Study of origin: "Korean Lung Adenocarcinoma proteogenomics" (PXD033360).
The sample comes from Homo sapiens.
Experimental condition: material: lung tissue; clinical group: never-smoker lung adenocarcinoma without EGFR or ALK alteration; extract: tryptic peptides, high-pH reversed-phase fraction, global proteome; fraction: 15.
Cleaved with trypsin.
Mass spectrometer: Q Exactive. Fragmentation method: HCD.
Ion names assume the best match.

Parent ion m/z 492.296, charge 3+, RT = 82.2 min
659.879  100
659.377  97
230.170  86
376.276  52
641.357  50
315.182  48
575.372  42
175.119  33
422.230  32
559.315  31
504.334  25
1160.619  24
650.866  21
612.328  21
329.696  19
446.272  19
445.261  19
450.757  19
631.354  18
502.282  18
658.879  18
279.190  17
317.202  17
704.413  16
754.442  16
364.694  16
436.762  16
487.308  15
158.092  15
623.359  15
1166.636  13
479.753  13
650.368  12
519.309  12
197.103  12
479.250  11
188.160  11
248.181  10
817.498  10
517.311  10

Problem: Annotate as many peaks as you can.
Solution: [(376.28, "y1"), (504.33, "y2"), (575.37, "y3"), (704.41, "y4"), (817.50, "y5"), (487.31, "y6++"), (317.20, "b1"), (445.26, "b2"), (502.28, "b3"), (329.70, "b4++"), (450.76, "b6++"), (641.36, "b4-NH3"), (754.44, "b5-NH3"), (230.17, "intact tag")]

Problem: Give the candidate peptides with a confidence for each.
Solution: [TMT6plex]-SQGRLEAQK[TMT6plex]
Probability: 99%

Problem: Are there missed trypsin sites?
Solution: Cleavage did not occur after R4; the total is 1.

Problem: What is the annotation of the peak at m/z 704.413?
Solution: The ion y4 accounts for m/z 704.413: the last 4 residues (EAQK), charge 1+.

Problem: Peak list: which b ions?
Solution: b1, b2, b3, b4 and b6.